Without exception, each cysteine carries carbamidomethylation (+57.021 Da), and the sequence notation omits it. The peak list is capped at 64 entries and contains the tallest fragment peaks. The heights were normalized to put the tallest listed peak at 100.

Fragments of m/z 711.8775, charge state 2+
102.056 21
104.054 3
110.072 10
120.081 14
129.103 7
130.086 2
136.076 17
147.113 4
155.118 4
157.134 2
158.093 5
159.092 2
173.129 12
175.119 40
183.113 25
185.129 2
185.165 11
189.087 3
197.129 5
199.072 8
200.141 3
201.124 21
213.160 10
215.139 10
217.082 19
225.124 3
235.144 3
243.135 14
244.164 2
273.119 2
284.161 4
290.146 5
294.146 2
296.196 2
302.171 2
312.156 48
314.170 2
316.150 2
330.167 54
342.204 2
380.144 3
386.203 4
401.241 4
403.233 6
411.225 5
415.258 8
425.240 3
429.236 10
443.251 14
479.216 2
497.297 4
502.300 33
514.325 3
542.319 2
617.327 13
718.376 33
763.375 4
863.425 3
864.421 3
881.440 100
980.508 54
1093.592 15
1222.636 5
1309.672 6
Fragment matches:
mz,ion
102.06,Imm-E
136.08,Imm-Y
158.09,y1-NH3
173.13,a2
175.12,y1
183.11,b2-H2O
185.17,int. LV-CO
189.09,int. SE-CO
199.07,int. SE-H2O
201.12,b2
213.16,int. LV
215.14,int. EL-CO
217.08,int. SE
225.12,int. EL-H2O
243.14,int. EL
273.12,y2-NH3
290.15,y2
302.17,a3
312.16,b3-H2O
316.15,int. TDV
330.17,b3
342.20,int. ELV
380.14,int. YTD
386.20,y3-NH3
403.23,y3
415.26,a4
425.24,b4-H2O
429.24,int. SELV
443.25,b4
479.22,int. VYTD
502.30,y4
514.33,a5
542.32,b5
617.33,y5
718.38,y6
863.43,y7-H2O
864.42,y7-NH3
881.44,y7
980.51,y8
1093.59,y9
1222.64,y10
1309.67,y11
Peptide call: LSELVYTDVLDR
Assignment confidence: almost certain
Modified residues: none; Formula: C63H103N15O22; Error: +0.2 ppm; Matched intensity: 88%; Bonds covered: 11 of 11

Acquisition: Sample species: Homo sapiens. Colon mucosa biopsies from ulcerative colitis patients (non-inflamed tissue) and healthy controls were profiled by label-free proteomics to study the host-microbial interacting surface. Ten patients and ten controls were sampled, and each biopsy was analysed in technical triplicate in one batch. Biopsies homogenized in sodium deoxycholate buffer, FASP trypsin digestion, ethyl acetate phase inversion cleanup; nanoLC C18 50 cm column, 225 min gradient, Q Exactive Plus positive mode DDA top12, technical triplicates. Fragmentation mode: HCD.